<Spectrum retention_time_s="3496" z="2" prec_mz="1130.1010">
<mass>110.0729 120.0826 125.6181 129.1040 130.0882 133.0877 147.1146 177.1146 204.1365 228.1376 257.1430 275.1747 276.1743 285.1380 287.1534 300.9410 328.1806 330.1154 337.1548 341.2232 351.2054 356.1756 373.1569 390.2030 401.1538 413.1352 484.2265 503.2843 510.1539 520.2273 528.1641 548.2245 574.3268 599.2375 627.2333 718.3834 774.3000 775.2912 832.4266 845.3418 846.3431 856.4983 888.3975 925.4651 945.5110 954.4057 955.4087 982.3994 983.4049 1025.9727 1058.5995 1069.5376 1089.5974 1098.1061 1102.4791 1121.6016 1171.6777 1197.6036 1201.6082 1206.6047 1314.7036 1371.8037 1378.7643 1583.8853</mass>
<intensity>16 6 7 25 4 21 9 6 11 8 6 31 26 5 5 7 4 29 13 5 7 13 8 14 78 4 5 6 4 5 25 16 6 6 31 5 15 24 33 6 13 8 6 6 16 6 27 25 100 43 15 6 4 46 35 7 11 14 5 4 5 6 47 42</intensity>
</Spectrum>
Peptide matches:
  [-17.0265]-QM[+15.9949]AAFKPDTVILLGGGSALDAGK | confident, 99%
Elemental formula: C100H163N25O32S
Monoisotopic mass: 2258.1617 Da
Intensity explained: 45%
Bonds covered: 16 of 22
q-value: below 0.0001
Protein: Aldehyde-alcohol dehydrogenase (adhE, A0AB35G039)
Position in protein: 554-576
Organism: Leuconostoc gelidum
Measured neutral mass: 2258.187 Da
Stretches of unproven order: Q1-A3, P7-D8, T9-V10, G16-S17
Assigned peaks:
120.08 imm F
129.10 y1-H2O
130.09 y1-NH3
147.11 y1
204.14 y2
228.14 internal LGG
275.17 y3
330.12 b3
337.15 b4-CH4SO
341.22 internal LLGG
373.16 a4
390.20 y4
401.15 b4
484.23 b5-CH4SO
503.28 y5
520.23 a5
548.22 b5
574.33 y6
718.38 y8
832.43 y10
856.50 y18++
888.40 b8
945.51 y11
1058.60 y12
1098.11 p-CH4SO++
1171.68 y13
1201.61 b11
1314.70 b12
1371.80 y15
1583.89 y17

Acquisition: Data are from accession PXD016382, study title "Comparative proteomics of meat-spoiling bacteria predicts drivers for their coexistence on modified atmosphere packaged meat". The sample: material: bacterial cells; medium: meat simulation medium; time: exponential growth phase. The digest was prepared with trypsin. Measured on Q Exactive HF-X (HCD).